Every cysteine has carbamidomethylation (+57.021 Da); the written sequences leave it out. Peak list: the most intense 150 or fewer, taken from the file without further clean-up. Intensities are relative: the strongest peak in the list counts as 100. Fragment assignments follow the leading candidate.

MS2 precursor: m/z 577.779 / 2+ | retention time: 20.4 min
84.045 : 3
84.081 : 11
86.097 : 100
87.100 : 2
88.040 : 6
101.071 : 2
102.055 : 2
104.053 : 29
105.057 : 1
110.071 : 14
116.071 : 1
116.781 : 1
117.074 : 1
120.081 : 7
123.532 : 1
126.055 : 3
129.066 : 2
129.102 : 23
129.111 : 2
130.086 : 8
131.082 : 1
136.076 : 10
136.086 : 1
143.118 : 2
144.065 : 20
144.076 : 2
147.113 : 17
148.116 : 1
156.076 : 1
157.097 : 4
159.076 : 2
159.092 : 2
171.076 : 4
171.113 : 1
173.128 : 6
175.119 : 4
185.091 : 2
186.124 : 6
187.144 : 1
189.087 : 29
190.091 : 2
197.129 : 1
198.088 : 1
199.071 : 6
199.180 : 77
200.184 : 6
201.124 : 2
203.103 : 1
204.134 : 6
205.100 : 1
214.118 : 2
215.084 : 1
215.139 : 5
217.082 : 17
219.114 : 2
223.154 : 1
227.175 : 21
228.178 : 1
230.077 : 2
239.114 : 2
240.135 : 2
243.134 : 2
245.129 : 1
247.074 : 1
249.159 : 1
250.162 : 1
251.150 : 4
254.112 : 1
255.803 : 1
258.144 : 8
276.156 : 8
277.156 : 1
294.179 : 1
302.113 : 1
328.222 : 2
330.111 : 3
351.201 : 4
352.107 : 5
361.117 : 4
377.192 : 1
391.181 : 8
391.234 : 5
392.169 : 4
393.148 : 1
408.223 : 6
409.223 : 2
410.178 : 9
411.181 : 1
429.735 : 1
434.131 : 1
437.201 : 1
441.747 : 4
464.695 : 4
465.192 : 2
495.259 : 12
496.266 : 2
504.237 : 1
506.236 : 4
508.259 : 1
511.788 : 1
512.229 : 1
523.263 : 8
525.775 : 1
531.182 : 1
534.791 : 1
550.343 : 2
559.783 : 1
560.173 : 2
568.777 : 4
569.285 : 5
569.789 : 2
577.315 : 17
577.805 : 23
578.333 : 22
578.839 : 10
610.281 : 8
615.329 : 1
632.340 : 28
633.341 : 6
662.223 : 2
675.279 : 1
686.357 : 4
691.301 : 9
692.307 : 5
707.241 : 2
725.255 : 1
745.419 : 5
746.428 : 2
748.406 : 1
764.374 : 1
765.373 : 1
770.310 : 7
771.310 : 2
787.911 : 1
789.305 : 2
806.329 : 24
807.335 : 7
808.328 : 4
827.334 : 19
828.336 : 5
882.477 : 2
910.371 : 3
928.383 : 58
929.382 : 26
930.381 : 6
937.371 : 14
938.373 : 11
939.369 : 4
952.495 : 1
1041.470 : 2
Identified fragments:
147.113 → y1
204.134 → y2
351.201 → y3
408.223 → y4
495.259 → y5
610.281 → y6
770.310 → y7
827.334 → y8
928.383 → y9
464.695 → y9 2+
1041.470 → y10
227.175 → b2
328.222 → b3
129.102 → y1-H2O
130.086 → y1-NH3
186.124 → y2-H2O
910.371 → y9-H2O
512.229 → y10-H2O 2+
199.180 → a2
568.777 → precursor-H2O 2+
131.082 → internal TG-CO
159.076 → internal TG
187.144 → internal IT-CO
197.129 → internal IT-H2O
215.139 → internal IT
434.131 → internal TGCD
84.081 → imm(K-NH3)
86.097 → imm(L/I)
88.040 → imm(D)
120.081 → imm(F)
87.100 → imm(L/I) isotope
148.116 → y1 isotope
200.184 → a2 isotope
228.178 → b2 isotope
409.223 → y4 isotope
496.266 → y5 isotope
771.310 → y7 isotope
828.336 → y8 isotope
929.382 → y9 isotope
930.381 → y9 2nd isotope
Best candidate: LITGCDSGFGK, 99%
Chemical formula: C49H79N13O17S
Calculated mass: 1153.5438 Da
Share of listed intensity explained: 48%
Backbone bonds with an ion: 10 of 10
Measured neutral mass: 1153.543 Da

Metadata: Taxon: Homo sapiens. Sample details: run type: fraction series; strain: Hep3B; material: cells; health: hepatocellular carcinoma; method: Q Exactive, data-dependent LC-MS/MS; fraction: fraction 6. Fragmentation technique: HCD.